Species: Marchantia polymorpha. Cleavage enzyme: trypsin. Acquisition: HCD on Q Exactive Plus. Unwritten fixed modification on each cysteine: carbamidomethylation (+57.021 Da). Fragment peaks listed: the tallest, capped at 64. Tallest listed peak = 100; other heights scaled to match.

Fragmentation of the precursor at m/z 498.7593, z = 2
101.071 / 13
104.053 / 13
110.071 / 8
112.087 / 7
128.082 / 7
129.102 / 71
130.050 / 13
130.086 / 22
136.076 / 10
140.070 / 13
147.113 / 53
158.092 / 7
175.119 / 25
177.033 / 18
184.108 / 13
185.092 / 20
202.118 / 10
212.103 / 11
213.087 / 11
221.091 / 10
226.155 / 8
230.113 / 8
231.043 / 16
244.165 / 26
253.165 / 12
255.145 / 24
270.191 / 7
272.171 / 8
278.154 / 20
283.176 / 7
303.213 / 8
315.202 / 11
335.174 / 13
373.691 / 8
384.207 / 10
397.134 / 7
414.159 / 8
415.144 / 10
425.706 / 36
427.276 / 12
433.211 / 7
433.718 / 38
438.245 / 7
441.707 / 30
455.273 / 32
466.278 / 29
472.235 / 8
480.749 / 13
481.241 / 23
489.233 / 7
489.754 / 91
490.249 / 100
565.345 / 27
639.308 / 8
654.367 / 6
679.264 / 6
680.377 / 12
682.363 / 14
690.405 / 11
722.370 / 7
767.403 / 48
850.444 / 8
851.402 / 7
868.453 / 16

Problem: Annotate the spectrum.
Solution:
- 147.113: y1
- 303.213: y2
- 466.278: y3
- 565.345: y4
- 283.176: y4^2
- 680.377: y5
- 767.403: y6
- 384.207: y6^2
- 868.453: y7
- 230.113: b2
- 425.706: b7^2
- 129.102: y1-H2O
- 130.086: y1-NH3
- 850.444: y7-H2O
- 212.103: b2-H2O
- 213.087: b2-NH3
- 414.159: b4-H2O
- 415.144: b4-NH3
- 101.071: a1
- 202.118: a2
- 489.754: p-H2O^2
- 490.249: p-NH3^2
- 112.087: immonium R-NH3
- 136.076: immonium Y

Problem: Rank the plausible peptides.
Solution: QTSDVYRK
Confidence: 99%

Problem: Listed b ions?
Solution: b2 and b7.

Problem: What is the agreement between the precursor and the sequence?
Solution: Calculated m/z: 498.7591; error: +0.4 ppm.